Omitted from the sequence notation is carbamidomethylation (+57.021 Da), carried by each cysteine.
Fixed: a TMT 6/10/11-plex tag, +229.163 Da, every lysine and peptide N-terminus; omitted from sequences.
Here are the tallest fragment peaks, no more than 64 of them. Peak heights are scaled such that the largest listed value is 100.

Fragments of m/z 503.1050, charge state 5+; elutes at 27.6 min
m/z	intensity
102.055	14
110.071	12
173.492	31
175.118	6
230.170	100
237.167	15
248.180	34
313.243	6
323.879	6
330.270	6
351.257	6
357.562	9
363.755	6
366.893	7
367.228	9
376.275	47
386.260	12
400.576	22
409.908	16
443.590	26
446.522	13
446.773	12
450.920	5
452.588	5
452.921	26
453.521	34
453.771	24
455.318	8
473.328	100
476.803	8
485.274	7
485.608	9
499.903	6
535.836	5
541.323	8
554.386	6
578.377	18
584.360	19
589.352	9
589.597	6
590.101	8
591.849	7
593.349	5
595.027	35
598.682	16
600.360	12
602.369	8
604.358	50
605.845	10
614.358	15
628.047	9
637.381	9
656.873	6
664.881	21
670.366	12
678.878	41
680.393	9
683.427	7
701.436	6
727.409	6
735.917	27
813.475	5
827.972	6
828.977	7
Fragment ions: 102.055: imm E, 230.170: intact tag, 237.167: y2++, 323.879: b4+++, 363.755: b2-NH3++, 366.893: b5+++, 367.228: b5+++ iso1, 376.275: y1, 409.908: b6+++, 452.921: b7+++, 455.318: y2-H2O, 473.328: y2, 476.803: b4-NH3++, 485.274: b8+++, 485.608: b8+++ iso1, 541.323: b5-NH3++, 554.386: internal PKV, 578.377: y6++, 584.360: y3-H2O, 602.369: y3, 604.358: b9+++, 605.845: b6-NH3++, 614.358: b6++, 637.381: b10+++, 670.366: b7-NH3++, 678.878: b7++, 680.393: b11+++, 683.427: y4-H2O, 701.436: y4, 727.409: b8++
Candidate peptides:
#1 KRPEEEEPKVEPK | 99%
Formula: C101[13C]16H195N23[15N]4O32; Precursor error: +0.3 ppm; Backbone bonds with an ion: 9 of 12; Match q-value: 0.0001; Observed mass: 2510.489 Da

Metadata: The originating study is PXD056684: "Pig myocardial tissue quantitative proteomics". Sample organism: Sus scrofa domesticus. Sample conditions: strain: Large White; material: myocardial tissue. Enzyme: trypsin. For these measurements the instrument was Orbitrap Fusion and fragmentation was done by HCD.